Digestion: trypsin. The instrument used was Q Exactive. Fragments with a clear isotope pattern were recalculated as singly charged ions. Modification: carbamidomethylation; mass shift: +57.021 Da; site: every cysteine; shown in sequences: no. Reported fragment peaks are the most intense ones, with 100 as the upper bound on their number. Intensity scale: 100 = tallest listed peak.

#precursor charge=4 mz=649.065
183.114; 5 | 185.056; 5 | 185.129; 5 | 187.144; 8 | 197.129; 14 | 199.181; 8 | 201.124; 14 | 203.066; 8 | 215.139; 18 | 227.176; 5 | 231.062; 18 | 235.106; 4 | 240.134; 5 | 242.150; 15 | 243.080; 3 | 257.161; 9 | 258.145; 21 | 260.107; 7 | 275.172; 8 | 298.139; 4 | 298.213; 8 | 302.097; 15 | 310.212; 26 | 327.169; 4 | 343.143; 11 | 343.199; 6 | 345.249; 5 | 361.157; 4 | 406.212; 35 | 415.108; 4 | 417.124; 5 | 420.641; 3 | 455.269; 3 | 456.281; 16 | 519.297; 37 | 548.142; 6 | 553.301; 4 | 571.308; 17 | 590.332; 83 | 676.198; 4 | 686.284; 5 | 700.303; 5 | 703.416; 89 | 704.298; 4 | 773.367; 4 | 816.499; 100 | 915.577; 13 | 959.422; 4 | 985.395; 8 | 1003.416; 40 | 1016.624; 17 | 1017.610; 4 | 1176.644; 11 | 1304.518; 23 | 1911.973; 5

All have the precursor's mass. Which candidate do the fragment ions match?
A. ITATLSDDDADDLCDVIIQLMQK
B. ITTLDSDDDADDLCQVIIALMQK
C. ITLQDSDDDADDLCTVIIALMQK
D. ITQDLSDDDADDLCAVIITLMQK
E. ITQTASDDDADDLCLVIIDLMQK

Chosen: C (ITLQDSDDDADDLCTVIIALMQK).

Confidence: very strong
Peaks accounted for:
* 183.114 = internal TV-H2O
* 185.056 = internal DS-H2O
* 185.129 = internal IA
* 187.144 = a2+
* 197.129 = b2-H2O+
* 199.181 = internal II-CO
* 201.124 = internal TV
* 203.066 = internal DS
* 215.139 = b2+
* 227.176 = internal II
* 231.062 = internal DD
* 242.150 = internal LQ
* 257.161 = y2-H2O+
* 258.145 = y2-NH3+
* 260.107 = internal MQ
* 275.172 = y2+
* 298.213 = internal IIA
* 302.097 = internal DDA
* 310.212 = b3-H2O+
* 343.199 = internal TLQ
* 406.212 = y3+
* 417.124 = internal DDDA
* 456.281 = b4+
* 519.297 = y4+
* 553.301 = b5-H2O+
* 571.308 = b5+
* 590.332 = y5+
* 703.416 = y6+
* 773.367 = b7+
* 816.499 = y7+
* 915.577 = y8+
* 985.395 = b9-H2O+
* 1003.416 = b9+
* 1016.624 = y9+
* 1176.644 = y10+
* 1304.518 = b12+